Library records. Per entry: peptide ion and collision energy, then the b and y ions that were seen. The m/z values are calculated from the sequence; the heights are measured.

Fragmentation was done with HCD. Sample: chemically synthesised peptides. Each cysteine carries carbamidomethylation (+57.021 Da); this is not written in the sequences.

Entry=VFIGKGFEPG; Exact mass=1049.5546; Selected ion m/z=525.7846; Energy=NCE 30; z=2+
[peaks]
1. 173.09(999) y2
2. 247.14(500) b2
3. 302.13(20) y3
4. 360.23(30) b3
5. 402.72(10) y8(2+)
6. 417.25(10) b4
7. 545.34(20) b5
8. 602.37(20) b6
9. 634.32(40) y6
10. 691.34(330) y7
11. 749.43(40) b7
12. 804.43(569) y8
13. 878.48(220) b8
14. 951.49(100) y9
//

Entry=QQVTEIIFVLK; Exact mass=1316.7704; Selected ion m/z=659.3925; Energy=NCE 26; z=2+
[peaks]
1. 147.11(140) y1
2. 257.12(330) b2
3. 260.20(280) y2
4. 356.19(110) b3
5. 359.27(140) y3
6. 457.24(10) b4
7. 481.80(110) y8(2+)
8. 506.33(360) y4
9. 531.33(90) y9(2+)
10. 595.36(20) y10(2+)
11. 619.42(460) y5
12. 699.37(10) b6
13. 732.50(529) y6
14. 812.45(20) b7
15. 861.54(500) y7
16. 959.52(20) b8
17. 962.59(999) y8
18. 1058.59(20) b9
19. 1061.66(579) y9
20. 1189.72(20) y10
//

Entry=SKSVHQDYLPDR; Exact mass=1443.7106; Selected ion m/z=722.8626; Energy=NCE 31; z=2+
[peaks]
1. 175.12(699) y1
2. 216.13(310) b2
3. 303.17(140) b3
4. 387.20(609) y3
5. 402.23(150) b4
6. 500.28(210) y4
7. 522.25(649) y8(2+)
8. 539.29(350) b5
9. 571.78(150) y9(2+)
10. 615.30(589) y10(2+)
11. 663.35(619) y5
12. 667.35(130) b6
13. 679.35(140) y11(2+)
14. 778.37(450) y6
15. 782.38(230) b7
16. 906.43(869) y7
17. 945.44(70) b8
18. 1043.49(999) y8
19. 1058.53(270) b9
20. 1142.56(190) y9
21. 1229.59(340) y10
22. 1270.61(170) b11
//

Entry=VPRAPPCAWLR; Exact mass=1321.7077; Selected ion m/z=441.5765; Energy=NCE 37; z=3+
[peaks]
1. 175.12(559) y1
2. 197.13(20) b2
3. 212.64(150) b4(2+)
4. 261.16(220) b5(2+)
5. 288.20(240) y2
6. 309.69(20) b6(2+)
7. 353.23(180) b3
8. 401.71(30) y6(2+)
9. 424.27(999) b4
10. 450.23(80) y7(2+)
11. 474.28(430) y3
12. 521.32(80) b5
13. 545.32(759) y4
14. 563.80(80) y9(2+)
15. 612.33(689) y10(2+)
16. 705.35(340) y5
17. 778.40(30) b7
18. 802.40(220) y6
19. 849.44(20) b8
20. 899.46(160) y7
21. 970.49(130) y8
//

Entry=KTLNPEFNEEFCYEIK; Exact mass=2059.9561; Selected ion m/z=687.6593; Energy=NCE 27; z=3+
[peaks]
1. 147.11(589) y1
2. 195.12(30) y3(2+)
3. 260.20(360) y2
4. 342.19(80) b6(2+)
5. 343.23(80) b3
6. 356.67(60) y5(2+)
7. 389.24(80) y3
8. 430.20(170) y6(2+)
9. 457.28(440) b4
10. 472.75(40) b8(2+)
11. 537.27(200) b9(2+)
12. 552.30(330) y4
13. 554.33(50) b5
14. 683.37(549) b6
15. 689.80(40) y10(2+)
16. 712.33(649) y5
17. 755.34(40) b12(2+)
18. 802.85(110) y12(2+)
19. 830.44(410) b7
20. 859.40(999) y6
21. 944.48(200) b8
22. 966.94(40) y15(2+)
23. 988.44(480) y7
24. 1073.53(190) b9
25. 1117.49(180) y8
26. 1202.57(150) b10
27. 1231.53(50) y9
28. 1349.64(40) b11
29. 1378.60(50) y10
//

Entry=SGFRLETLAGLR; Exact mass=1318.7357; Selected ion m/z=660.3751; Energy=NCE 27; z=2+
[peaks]
1. 175.12(999) y1
2. 292.13(90) b3
3. 345.22(210) y3
4. 416.26(240) y4
5. 448.23(400) b4
6. 514.81(80) y9(2+)
7. 516.78(110) b10(2+)
8. 529.35(150) y5
9. 588.35(80) y10(2+)
10. 616.86(50) y11(2+)
11. 630.39(859) y6
12. 690.36(599) b6
13. 759.44(569) y7
14. 791.40(90) b7
15. 872.52(819) y8
16. 975.53(350) b9
17. 1032.55(450) b10
18. 1145.63(470) b11
//

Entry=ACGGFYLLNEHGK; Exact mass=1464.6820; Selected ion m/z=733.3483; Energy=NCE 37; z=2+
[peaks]
1. 147.11(90) y1
2. 204.13(330) y2
3. 232.08(300) b2
4. 289.10(120) b3
5. 341.19(999) y3
6. 346.12(140) b4
7. 470.24(230) y4
8. 493.19(30) b5
9. 584.28(480) y5
10. 697.36(559) y6
11. 810.45(420) y7
12. 973.51(400) y8
13. 1120.58(100) y9
14. 1177.60(100) y10
15. 1234.62(320) y11
//

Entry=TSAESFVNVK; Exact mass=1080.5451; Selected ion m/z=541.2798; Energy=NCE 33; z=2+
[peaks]
1. 147.11(240) y1
2. 189.09(589) b2
3. 246.18(150) y2
4. 260.12(100) b3
5. 303.68(20) y5(2+)
6. 360.22(579) y3
7. 389.17(70) b4
8. 447.24(10) y8(2+)
9. 459.29(370) y4
10. 476.20(20) b5
11. 606.36(320) y5
12. 693.39(999) y6
13. 822.44(619) y7
14. 893.47(759) y8
15. 980.50(170) y9
//

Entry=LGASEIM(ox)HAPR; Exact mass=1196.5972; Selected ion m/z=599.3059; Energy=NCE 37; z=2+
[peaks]
1. 171.11(999) b2
2. 175.12(280) y1
3. 242.15(220) b3
4. 272.17(839) y2
5. 314.16(70) y5(2+)
6. 329.18(70) b4
7. 343.21(589) y3
8. 370.70(110) y6(2+)
9. 428.21(50) b8(2+)
10. 435.22(70) y7(2+)
11. 458.22(130) b5
12. 478.73(330) y8(2+)
13. 480.27(839) y4
14. 514.25(170) y9(2+)
15. 542.76(320) y10(2+)
16. 571.31(40) b6
17. 627.30(470) y5
18. 740.39(320) y6
19. 855.40(40) b8
20. 869.43(210) y7
21. 926.44(30) b9
22. 956.46(280) y8
23. 1027.50(120) y9
24. 1084.52(210) y10
//

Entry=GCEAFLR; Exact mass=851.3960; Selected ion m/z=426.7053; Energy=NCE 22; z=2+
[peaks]
1. 175.12(50) y1
2. 218.06(430) b2
3. 288.20(70) y2
4. 347.10(90) b3
5. 398.19(130) y6(2+)
6. 418.14(40) b4
7. 435.27(180) y3
8. 506.31(450) y4
9. 635.35(999) y5
//